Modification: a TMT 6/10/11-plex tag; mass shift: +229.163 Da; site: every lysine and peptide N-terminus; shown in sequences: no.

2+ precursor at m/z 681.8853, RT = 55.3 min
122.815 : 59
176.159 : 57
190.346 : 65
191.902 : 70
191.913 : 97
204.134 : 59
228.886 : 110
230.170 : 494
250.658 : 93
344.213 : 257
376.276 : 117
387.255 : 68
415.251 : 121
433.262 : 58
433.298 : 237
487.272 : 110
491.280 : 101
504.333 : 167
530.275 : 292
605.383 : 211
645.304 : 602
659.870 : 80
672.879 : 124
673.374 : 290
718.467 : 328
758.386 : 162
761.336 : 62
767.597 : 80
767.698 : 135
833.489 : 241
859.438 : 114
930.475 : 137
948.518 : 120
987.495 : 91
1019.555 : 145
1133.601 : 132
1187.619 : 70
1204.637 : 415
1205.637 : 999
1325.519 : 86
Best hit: NADDITAGK 99%
PTMs: only the fixed ones; Elemental formula: C52[13C]8H101N13[15N]2O20; Precursor mass error: +0.3 ppm; Share of listed intensity explained: 60%; Bonds covered: 8 of 8; Precursor neutral mass: 1361.756 Da
Interpreted peaks: whole tag at 230.170, b1 at 344.213, y1 at 376.276, a2 at 387.255, b2 at 415.251, y2 at 433.298, y3 at 504.333, b3 at 530.275, y4 at 605.383, b4 at 645.304, parent-H2O(2+) at 672.879, parent-NH3(2+) at 673.374, y5 at 718.467, b5 at 758.386, y6 at 833.489, b6 at 859.438, b7 at 930.475, y7 at 948.518, b8 at 987.495, y8 at 1019.555

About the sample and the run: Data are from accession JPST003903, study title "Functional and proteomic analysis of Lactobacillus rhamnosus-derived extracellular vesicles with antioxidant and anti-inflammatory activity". The sample was obtained from Lacticaseibacillus rhamnosus. Sample conditions: strain: BS-Pro-8 (KCTC 15876BP); material: bacterial vesicles (extracellular vesicles and cell-derived vesicles, pooled); method: TMT 6-plex, nano-LC C18, Orbitrap Exploris 480; tmt channels: extracellular vesicles and cell-derived vesicles. The proteins had been digested by trypsin. The fragments were produced by HCD.